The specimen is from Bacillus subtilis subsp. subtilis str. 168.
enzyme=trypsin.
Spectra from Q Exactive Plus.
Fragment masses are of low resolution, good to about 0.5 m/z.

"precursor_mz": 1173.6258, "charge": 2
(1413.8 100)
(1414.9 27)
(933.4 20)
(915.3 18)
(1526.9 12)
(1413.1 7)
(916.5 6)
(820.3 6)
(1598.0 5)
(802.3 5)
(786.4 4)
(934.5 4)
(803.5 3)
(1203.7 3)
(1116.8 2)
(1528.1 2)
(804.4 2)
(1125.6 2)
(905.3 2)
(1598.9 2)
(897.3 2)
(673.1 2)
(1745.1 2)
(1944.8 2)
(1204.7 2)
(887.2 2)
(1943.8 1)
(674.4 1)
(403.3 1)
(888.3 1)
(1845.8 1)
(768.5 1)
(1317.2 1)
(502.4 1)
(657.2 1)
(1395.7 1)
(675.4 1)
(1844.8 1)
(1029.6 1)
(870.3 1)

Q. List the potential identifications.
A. LEEETFAIPISSIIETAVIDR
Estimated probability: 99%
Could also be: nothing close

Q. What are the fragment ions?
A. 403.3 (y3); 502.4 (y4); 803.5 (y7); 1029.6 (y9); 1116.8 (y10); 1203.7 (y11); 1413.8 (y13); 1526.9 (y14); 1598.0 (y15); 820.3 (b7); 933.4 (b8); 786.4 (y7-NH3); 802.3 (b7-H2O); 1125.6 (b10-H2O); 804.4 (y7 M+1); 934.5 (b8 M+1); 1204.7 (y11 M+1); 1414.9 (y13 M+1); 1528.1 (y14 M+1); 1598.9 (y15 M+1)